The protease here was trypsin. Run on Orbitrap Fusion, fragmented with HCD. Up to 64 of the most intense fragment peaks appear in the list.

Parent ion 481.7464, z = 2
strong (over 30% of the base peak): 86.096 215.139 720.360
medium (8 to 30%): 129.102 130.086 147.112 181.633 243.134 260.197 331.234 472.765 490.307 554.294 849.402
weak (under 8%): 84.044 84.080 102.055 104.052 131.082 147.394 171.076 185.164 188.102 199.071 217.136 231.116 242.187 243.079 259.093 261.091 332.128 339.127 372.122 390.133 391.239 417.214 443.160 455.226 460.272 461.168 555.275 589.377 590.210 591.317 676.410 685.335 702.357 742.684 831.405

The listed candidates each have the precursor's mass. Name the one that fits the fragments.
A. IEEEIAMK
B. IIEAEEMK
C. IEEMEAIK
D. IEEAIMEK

IEEMEAIK, listed as C.

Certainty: 0.99
Ion assignments:
imm(E-H2O)	84.044
imm(K-NH3)	84.080
imm(L/I)	86.096
imm(E)	102.055
imm(M)	104.052
y1-H2O	129.102
y1-NH3	130.086
y1	147.112
a2	215.139
y2-H2O	242.187
int EM-H2O	243.079
b2	243.134
int EE	259.093
y2	260.197
int EM	261.091
y3	331.234
int MEA	332.128
int EEM-H2O	372.122
int EEM	390.133
y4	460.272
int EMEA	461.168
y5	591.317
y6	720.360
y7	849.402